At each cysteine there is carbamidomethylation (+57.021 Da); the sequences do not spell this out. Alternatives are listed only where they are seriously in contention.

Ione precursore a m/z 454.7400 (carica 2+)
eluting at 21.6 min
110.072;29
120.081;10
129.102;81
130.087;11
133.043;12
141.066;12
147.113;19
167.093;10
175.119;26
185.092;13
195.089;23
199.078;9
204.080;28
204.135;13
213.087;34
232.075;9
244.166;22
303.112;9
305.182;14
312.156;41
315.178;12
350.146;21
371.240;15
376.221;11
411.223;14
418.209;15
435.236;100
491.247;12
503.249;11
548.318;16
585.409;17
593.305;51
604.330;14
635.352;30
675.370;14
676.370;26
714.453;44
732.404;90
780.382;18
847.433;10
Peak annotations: 147.113 (y1+); 780.382 (y6+); 129.102 (y1-H2O+); 130.087 (y1-NH3+); 371.240 (b3-H2O+); 120.081 (imm F)
Match: KFLEDEK
Posterior probability: 85%
Could also be: -
Formula: C41H65N9O14; Monoisotopic mass: 907.4651 Da; Error: +0.4 ppm; Bond coverage: 2 of 6; Protein: bis(5'-nucleosyl)-tetraphosphatase (symmetrical) (FUT82_07495, A0A0B7GVB8); Residues the ladder does not order: F2-E6
Probable second peptide in the scan: CAALDATGK (2+, m/z 453.72): 204.135 (y2+); 232.075 (b2+); 303.112 (b3+); 305.182 (y3+); 376.221 (y4+); 491.247 (y5+); 604.330 (y6+); 675.370 (y7+)

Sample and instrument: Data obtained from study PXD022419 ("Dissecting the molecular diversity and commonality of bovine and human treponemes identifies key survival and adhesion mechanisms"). The sample: organism: Treponema phagedenis; material: cell pellet. The peptides result from digestion with trypsin. Mass spectrometer used: Q Exactive.